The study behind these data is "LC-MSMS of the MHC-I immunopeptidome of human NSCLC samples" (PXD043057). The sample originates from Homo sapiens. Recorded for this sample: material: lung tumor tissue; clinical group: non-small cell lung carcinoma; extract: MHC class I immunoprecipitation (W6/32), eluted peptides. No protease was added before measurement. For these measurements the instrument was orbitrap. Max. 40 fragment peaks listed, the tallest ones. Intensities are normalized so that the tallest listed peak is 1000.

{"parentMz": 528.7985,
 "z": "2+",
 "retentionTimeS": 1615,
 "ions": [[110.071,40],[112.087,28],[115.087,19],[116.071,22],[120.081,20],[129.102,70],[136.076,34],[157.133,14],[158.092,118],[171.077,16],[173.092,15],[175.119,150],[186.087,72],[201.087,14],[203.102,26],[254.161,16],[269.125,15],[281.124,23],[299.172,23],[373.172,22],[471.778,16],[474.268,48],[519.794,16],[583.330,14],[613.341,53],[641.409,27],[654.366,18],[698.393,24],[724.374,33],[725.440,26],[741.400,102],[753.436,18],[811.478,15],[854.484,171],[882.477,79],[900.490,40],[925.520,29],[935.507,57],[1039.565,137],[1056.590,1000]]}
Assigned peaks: 1056.590: prec | 854.484: y7-NH3 | 175.119: y1 | 158.092: a2 | 741.400: y6-NH3 | 882.477: b8 | 186.087: b2 | 613.341: y5-NH3 | 474.268: y4 | 925.520: y8-NH3 | 112.087: imm(R-NH3) | 725.440: a7 | 299.172: b3 | 753.436: b7 | 654.366: b6 | 519.794: prec-H2O 2+ | 471.778: y8 2+ | 583.330: b5
Proposed sequence: NALQRAVER - high
Modified residues: none; Chemical formula: C43H77N17O14; Calculated mass: 1055.5836 Da; Bonds covered: 7 of 8; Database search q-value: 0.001; From protein: Heterochromatin protein 1-binding protein 3 (HP1BP3, Q5SSJ5); Residues: 303-311; Order not shown by the fragments: Q4-R5